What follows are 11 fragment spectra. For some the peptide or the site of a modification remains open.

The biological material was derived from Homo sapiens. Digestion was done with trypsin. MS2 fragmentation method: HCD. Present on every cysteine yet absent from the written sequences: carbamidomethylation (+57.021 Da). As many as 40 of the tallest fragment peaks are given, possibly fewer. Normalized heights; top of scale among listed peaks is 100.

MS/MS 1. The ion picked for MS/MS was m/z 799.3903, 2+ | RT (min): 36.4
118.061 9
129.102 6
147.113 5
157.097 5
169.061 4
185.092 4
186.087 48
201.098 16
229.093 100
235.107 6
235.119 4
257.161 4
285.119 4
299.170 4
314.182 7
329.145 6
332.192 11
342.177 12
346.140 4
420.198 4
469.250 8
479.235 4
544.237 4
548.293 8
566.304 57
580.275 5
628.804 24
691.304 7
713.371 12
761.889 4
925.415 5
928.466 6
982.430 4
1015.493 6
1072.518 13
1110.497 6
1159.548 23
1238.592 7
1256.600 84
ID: (+43.01)-GQLPSGSSQFPHGQK [very strong, 99%]
PTMs: carbamylation on the N-terminus; Theoretical neutral mass: 1596.7645 Da; Protein: Semenogelin-2 (SEMG2, Q02383); Precursor neutral mass: 1596.766 Da; Order not fixed by the main ion series: G1-Q2, S8-Q9, G13-Q14
Interpreted peaks: y1 at 147.113; y3 at 332.192; y4 at 469.250; y5 at 566.304; y6 at 713.371; y8 at 928.466; y9 at 1015.493; y10 at 1072.518; y11 at 1159.548; y11++ at 580.275; y12 at 1256.600; y12++ at 628.804; b2 at 229.093; b3 at 342.177; y1-H2O at 129.102; y2-H2O at 257.161; y12-H2O at 1238.592; a2 at 201.098; a3 at 314.182; int(PS-CO) at 157.097; int(PS) at 185.092; int(GQ) at 186.087; int(PH) at 235.119; int(PSGS) at 329.145; int(PHGQ) at 420.198; int(PSGSSQ) at 544.237

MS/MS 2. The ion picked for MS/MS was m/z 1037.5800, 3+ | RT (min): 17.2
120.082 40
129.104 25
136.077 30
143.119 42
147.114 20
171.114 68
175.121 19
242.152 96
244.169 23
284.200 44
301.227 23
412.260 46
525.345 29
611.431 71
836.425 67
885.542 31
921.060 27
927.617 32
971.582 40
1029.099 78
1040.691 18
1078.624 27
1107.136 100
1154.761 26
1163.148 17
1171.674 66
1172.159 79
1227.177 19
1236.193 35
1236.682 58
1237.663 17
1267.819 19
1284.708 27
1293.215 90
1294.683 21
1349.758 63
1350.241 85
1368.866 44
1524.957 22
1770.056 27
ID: AVLQLNEEGVDTAGSTGVTLNLTSKPIILR selected as M+1 [weak, 50%]; alternatively AVLQLN(+0.98)EEGVDTAGSTGVTLNLTSKPIILR [weak, 40%]
Protein: Corticosteroid-binding globulin (SERPINA6, P08185); Precursor neutral mass: 3109.718 Da (M+1 peak)
Interpreted peaks (first sequence): y1 at 175.121; y5 at 611.431; y8 at 927.617; y9 at 1040.691; y10 at 1154.761; y11 at 1267.819; y12 at 1368.866; y14 at 1524.957; y17 at 1770.056; y17++ at 885.542; y18++ at 921.060; y19++ at 971.582; y20++ at 1029.099; y21++ at 1078.624; y22++ at 1107.136; y23++ at 1171.674; y24++ at 1236.193; y25++ at 1293.215; y26++ at 1349.758; b2 at 171.114; b3 at 284.200; b4 at 412.260; b5 at 525.345; y23-NH3++ at 1163.148; y24-H2O++ at 1227.177; y25-NH3++ at 1284.708; a2 at 143.119; int(LQ) at 242.152

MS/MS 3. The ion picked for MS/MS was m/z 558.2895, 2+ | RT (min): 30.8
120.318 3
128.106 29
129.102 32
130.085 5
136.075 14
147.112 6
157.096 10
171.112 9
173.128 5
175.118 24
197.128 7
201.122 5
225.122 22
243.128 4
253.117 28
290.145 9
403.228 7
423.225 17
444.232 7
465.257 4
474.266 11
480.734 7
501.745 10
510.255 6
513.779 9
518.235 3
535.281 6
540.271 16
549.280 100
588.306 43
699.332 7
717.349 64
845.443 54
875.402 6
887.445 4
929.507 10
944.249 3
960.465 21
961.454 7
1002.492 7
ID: (+42.01)-LDKENAIDR [weak, 50%]; alternatively (+42.01)-LDKENALDR [weak, 50%]
The sequence fits with Ile and with Leu.
Precursor neutral mass: 1114.564 Da
Interpreted peaks (first sequence): y1 at 175.118; y2 at 290.145; y3 at 403.228; y4 at 474.266; y5 at 588.306; y6 at 717.349; y7 at 845.443; y7++ at 423.225; y8 at 960.465; y8++ at 480.734; y6-H2O at 699.332; b2-H2O at 253.117; b4-H2O at 510.255; a1 at 128.106; p-H2O++ at 549.280

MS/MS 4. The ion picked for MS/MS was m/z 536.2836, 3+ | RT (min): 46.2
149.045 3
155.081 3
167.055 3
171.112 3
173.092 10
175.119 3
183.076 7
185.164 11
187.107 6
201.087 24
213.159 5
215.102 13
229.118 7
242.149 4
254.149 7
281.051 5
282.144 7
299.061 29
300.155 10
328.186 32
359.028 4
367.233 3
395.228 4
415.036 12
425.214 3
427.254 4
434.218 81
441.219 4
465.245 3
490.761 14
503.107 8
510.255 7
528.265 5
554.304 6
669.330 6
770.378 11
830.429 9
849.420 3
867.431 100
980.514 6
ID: EAVLDVIPTDIHQ(+0.98)R [very strong, 99%]
PTMs: deamidation on Q13; Theoretical neutral mass: 1605.8362 Da; Protein: Fructose-1,6-bisphosphatase 1 (FBP1, P09467); Precursor neutral mass: 1605.829 Da; Order not fixed by the main ion series: E1-A2, L4-D5, H12-Q13
Interpreted peaks: y1 at 175.119; y3 at 441.219; y4 at 554.304; y5 at 669.330; y6 at 770.378; y7 at 867.431; y7++ at 434.218; y8 at 980.514; y8++ at 490.761; b2 at 201.087; b3 at 300.155; b5 at 528.265; y7-H2O at 849.420; y7-H2O++ at 425.214; b2-H2O at 183.076; b3-H2O at 282.144; b4-H2O at 395.228; b5-H2O at 510.255; a2 at 173.092; int(AV) at 171.112; int(VL-CO) at 185.164; int(DV-CO) at 187.107; int(VL) at 213.159; int(DV) at 215.102; int(LD) at 229.118; int(VLD) at 328.186; int(VLDV) at 427.254

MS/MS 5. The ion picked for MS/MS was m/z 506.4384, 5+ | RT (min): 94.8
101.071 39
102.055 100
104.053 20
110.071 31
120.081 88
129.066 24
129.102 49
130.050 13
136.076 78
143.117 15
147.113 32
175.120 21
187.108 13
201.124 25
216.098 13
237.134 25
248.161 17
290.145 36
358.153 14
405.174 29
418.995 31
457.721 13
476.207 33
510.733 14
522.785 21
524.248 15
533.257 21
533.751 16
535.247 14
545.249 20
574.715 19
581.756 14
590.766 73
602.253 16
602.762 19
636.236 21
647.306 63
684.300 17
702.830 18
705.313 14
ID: YKQDVEGAESQLDEDEHGLHTK [strong, 90%]
PTMs: none; Theoretical neutral mass: 2527.1463 Da; Protein: E3 ubiquitin ligase TRAF3IP2 (TRAF3IP2, O43734); Precursor neutral mass: 2527.156 Da; Order not fixed by the main ion series: Y1-D4, V5-E9, S10-Q11, E14-H20
Interpreted peaks: y1 at 147.113; y2 at 248.161; y9++ at 533.257; y10++ at 590.766; y11++ at 647.306; b4 at 535.247; b9++ at 510.733; y1-H2O at 129.102; y9-H2O++ at 524.248; y10-H2O++ at 581.756; y12-NH3++ at 702.830; b10-H2O++ at 545.249; imm. Q at 101.071; imm. E at 102.055; imm. H at 110.071; imm. Y at 136.076

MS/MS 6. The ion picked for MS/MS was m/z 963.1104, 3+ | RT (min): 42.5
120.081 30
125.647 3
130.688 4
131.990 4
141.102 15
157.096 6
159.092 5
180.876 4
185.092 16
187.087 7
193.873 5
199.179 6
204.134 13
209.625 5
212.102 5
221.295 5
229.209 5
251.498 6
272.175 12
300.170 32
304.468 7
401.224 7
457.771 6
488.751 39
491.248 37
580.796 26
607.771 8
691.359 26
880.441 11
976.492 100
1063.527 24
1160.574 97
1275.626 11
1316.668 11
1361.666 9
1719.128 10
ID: LWTSASDQQMTEFSNPSPSTSISAEGK selected as M+1 [strong, 90%]
PTMs: none; Theoretical neutral mass: 2885.3025 Da; Protein: Nucleoporin NDC1 (NDC1, Q9BTX1); Precursor neutral mass: 2886.309 Da (M+1 peak); Order not fixed by the main ion series: L1-W2, S4-F13, S14-N15, P18-T20, S21-I22, S23-E25, G26-K27
Interpreted peaks: y2 at 204.134; y5 at 491.248; y7 at 691.359; y10 at 976.492; y10++ at 488.751; y11 at 1063.527; y12 at 1160.574; y12++ at 580.796; y14 at 1361.666; b2 at 300.170; b3 at 401.224; a2 at 272.175; int(PS-CO) at 157.096; int(PS) at 185.092; int(NP) at 212.102; imm. F at 120.081; imm. W at 159.092

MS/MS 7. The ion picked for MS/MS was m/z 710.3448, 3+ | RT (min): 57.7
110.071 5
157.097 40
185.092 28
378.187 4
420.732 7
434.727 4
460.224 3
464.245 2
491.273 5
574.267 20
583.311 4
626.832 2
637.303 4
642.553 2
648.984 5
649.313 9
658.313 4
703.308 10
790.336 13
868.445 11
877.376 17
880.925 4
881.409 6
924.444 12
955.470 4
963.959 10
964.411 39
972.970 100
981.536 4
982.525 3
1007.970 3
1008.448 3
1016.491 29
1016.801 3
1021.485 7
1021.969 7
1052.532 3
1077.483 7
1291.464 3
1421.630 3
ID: PSPSSTREPLLSSSENGNGGR [very strong, 99%]
PTMs: none; Theoretical neutral mass: 2128.0145 Da; Protein: Rho guanine nucleotide exchange factor 1 (ARHGEF1, Q92888); Precursor neutral mass: 2128.013 Da; Order not fixed by the main ion series: S5-L10, G17-R21
Interpreted peaks: y5 at 460.224; y6 at 574.267; y7 at 703.308; y8 at 790.336; y9 at 877.376; y10 at 964.411; y11 at 1077.483; y17++ at 880.925; y18++ at 924.444; y19++ at 972.970; y19+++ at 648.984; y20++ at 1016.491; b2 at 185.092; b10 at 1052.532; b11++ at 583.311; b12++ at 626.832; y19-H2O++ at 963.959; y20-NH3++ at 1007.970; a2 at 157.097; int(PSSTRE) at 658.313; y19+++ iso1 at 649.313

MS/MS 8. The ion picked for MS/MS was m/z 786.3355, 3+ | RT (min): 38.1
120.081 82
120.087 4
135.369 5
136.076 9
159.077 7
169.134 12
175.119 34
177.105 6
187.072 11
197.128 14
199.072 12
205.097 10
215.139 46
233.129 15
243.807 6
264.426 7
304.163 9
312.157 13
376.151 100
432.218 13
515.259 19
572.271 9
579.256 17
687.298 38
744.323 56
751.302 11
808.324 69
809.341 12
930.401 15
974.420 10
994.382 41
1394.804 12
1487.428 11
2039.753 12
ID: ELPYDPVDTEGFGEGGDM(+15.99)QER [strong, 90%]
PTMs: oxidation on M18; Theoretical neutral mass: 2355.9801 Da; Protein: Nitric oxide-associated protein 1 (NOA1, Q8NC60); Precursor neutral mass: 2355.985 Da; Order not fixed by the main ion series: E1-F12, G13-E14, G16-D17
Interpreted peaks: y1 at 175.119; y2 at 304.163; y3 at 432.218; y4 at 579.256; y6 at 751.302; y6++ at 376.151; y7 at 808.324; y9 at 994.382; y4-CH4SO at 515.259; y7-CH4SO at 744.323; a2 at 215.139; int(EG-CO) at 159.077; int(PV-CO) at 169.134; int(EG) at 187.072; int(PV) at 197.128; int(GF) at 205.097; int(DPV) at 312.157; int(PYDPV) at 572.271; int(PYDPVD) at 687.298; imm. F at 120.081; imm. Y at 136.076

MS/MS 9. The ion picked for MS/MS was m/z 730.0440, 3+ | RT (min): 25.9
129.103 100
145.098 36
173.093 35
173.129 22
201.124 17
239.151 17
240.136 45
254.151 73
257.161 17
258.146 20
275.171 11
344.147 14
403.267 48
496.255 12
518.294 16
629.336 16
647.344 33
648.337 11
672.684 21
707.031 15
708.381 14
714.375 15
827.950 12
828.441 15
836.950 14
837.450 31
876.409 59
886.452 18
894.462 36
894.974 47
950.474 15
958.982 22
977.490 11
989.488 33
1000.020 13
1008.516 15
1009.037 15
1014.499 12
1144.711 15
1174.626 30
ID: ATVEDEKLQGKINDEDKQK [very strong, 99%]
PTMs: none; Theoretical neutral mass: 2187.1019 Da; Protein: Heat shock cognate 71 kDa protein (HSPA8, P11142); Precursor neutral mass: 2187.110 Da; Order not fixed by the main ion series: A1-T2, E6-K7, Q9-K11, N13-D14, Q18-K19
Interpreted peaks: y2 at 275.171; y3 at 403.267; y4 at 518.294; y5 at 647.344; y7 at 876.409; y8 at 989.488; y12++ at 708.381; y14++ at 836.950; y15++ at 894.462; y16++ at 958.982; y17++ at 1008.516; y17+++ at 672.684; b2 at 173.093; b8 at 886.452; y1-H2O at 129.103; y2-H2O at 257.161; y2-NH3 at 258.146; y14-H2O++ at 827.950; y14-NH3++ at 828.441; y16-NH3++ at 950.474; b3-H2O at 254.151; a2 at 145.098; int(TV-CO) at 173.129; int(TV) at 201.124; int(VED) at 344.147

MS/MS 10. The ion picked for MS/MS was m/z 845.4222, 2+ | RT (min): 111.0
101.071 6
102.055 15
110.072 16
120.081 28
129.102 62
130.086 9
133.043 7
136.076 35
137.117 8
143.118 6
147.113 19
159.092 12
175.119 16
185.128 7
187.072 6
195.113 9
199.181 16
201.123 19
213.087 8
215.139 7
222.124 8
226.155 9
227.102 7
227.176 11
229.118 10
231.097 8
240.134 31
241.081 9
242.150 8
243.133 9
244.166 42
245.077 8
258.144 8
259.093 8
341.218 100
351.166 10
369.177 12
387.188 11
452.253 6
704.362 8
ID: EKEEELEVSFEPPK [strong, 90%]
PTMs: none; Theoretical neutral mass: 1688.8145 Da; Protein: 2'-5'-oligoadenylate synthase 2 (OAS2, P29728); Precursor neutral mass: 1688.830 Da; Order not fixed by the main ion series: E1-K2, E4-V8, S9-E11
Interpreted peaks: y1 at 147.113; y2 at 244.166; y3 at 341.218; y6 at 704.362; b2 at 258.144; b3 at 387.188; y1-H2O at 129.102; y1-NH3 at 130.086; y2-H2O at 226.155; y4-H2O at 452.253; b2-H2O at 240.134; b3-H2O at 369.177; a1 at 102.055; int(PP) at 195.113; int(EV-CO) at 201.123; int(EL-CO) at 215.139; int(EP) at 227.102; int(EV) at 229.118; int(EE-CO) at 231.097; int(EE-H2O) at 241.081; int(EL) at 243.133; int(EE) at 259.093; imm. F at 120.081

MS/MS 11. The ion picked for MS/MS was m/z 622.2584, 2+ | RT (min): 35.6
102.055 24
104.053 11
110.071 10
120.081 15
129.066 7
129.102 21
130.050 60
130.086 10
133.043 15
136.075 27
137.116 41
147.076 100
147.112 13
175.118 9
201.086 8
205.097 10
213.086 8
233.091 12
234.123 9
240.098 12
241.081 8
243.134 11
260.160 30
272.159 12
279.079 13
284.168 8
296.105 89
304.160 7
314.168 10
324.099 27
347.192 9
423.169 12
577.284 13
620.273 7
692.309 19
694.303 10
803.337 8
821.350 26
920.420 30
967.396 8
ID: CYVEDTEAEK [very strong, 99%]
PTMs: only the fixed ones; Theoretical neutral mass: 1242.5074 Da; Protein: TPR and ankyrin repeat-containing protein 1 (TRANK1, O15050); Precursor neutral mass: 1242.502 Da; Order not fixed by the main ion series: C1-Y2, T6-E7, A8-E9
Interpreted peaks: y1 at 147.112; y3 at 347.192; y5 at 577.284; y6 at 692.309; y7 at 821.350; y8 at 920.420; b2 at 324.099; b3 at 423.169; y1-H2O at 129.102; y1-NH3 at 130.086; y7-H2O at 803.337; a1 at 133.043; a2 at 296.105; imm. E at 102.055; imm. Y at 136.075